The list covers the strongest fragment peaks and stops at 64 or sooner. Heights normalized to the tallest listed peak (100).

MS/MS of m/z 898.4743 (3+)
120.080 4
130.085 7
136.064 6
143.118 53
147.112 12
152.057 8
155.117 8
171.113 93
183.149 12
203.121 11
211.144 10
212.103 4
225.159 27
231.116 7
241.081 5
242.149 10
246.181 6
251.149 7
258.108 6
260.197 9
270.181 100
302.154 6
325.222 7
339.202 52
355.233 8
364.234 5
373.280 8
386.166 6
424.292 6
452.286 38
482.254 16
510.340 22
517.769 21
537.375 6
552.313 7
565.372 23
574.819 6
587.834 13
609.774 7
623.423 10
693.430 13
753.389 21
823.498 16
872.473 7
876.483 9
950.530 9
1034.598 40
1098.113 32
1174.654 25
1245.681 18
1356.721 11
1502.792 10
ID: AVVMPLQLIQEQAAS[Phospho]PNAEIHILK
ID confidence: confident, 99%
Runners-up: none close
Molecular formula: C117H198N31O37PS | Error: -0.5 ppm | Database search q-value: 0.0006 | Organism: Homo sapiens
Ion assignments:
130.085: y1-NH3
143.118: a2
147.112: y1
171.113: b2
183.149: internal PL-CO
203.121: internal VM-CO
211.144: internal PL
212.103: internal PN
231.116: internal VM
242.149: internal LQ
251.149: internal IH
258.108: internal QE
260.197: y2
270.181: b3
339.202: internal PLQ
355.233: internal LQL
364.234: internal IHI
373.280: y3
386.166: internal QEQ
452.286: internal PLQL
510.340: y4
552.313: y10-H3PO4^2
565.372: internal PLQLI
587.834: y11-H3PO4^2
623.423: y5
693.430: internal PLQLIQ
823.498: y7
872.473: y16-H3PO4^2
1034.598: y9
1098.113: y20-H3PO4^2
1174.654: y11-H3PO4
1502.792: y14-H3PO4

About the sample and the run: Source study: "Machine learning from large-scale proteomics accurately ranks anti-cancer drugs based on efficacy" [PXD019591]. Biological source: Homo sapiens. Experimental condition: material: cancer cell line. enzyme=trypsin. The instrument in this experiment was Q Exactive Plus.